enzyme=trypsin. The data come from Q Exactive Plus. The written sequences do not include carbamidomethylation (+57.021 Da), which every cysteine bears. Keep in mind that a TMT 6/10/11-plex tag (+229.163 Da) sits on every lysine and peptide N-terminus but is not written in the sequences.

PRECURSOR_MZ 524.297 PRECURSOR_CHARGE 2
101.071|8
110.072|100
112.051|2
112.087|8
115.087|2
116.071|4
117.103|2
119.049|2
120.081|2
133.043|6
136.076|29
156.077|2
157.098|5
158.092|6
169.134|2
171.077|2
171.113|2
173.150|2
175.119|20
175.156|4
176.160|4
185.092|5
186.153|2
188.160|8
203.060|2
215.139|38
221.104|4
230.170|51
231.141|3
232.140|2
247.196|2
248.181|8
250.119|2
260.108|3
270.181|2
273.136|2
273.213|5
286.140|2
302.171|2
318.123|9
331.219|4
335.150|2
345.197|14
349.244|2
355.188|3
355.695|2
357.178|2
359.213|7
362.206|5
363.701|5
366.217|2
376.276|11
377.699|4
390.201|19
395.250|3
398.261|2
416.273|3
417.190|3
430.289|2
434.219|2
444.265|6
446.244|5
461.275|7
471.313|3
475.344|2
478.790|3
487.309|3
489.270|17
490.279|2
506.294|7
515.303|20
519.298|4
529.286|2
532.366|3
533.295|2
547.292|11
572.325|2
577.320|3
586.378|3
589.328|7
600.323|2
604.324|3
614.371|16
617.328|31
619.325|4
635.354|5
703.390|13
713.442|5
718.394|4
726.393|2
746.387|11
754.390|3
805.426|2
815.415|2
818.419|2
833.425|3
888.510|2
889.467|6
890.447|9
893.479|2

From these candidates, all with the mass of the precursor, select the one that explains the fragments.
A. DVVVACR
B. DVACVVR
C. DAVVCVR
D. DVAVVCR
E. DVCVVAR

(D)
Ion types: b and y; matched: 7 for A, 7 for B, 7 for C, 10 for D and 5 for E.

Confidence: confident, 99%
Marked peaks: 112.09 R-NH3 immonium | 133.04 C(cam) immonium | 158.09 y1-NH3 | 175.12 y1 | 230.17 whole tag | 318.12 y2-NH3 | 335.15 y2 | 345.20 b1 | 416.27 a2 | 417.19 y3-NH3 | 434.22 y3 | 444.27 b2 | 487.31 a3 | 515.30 b3 | 586.38 a4 | 604.32 y5 | 614.37 b4 | 703.39 y6 | 713.44 b5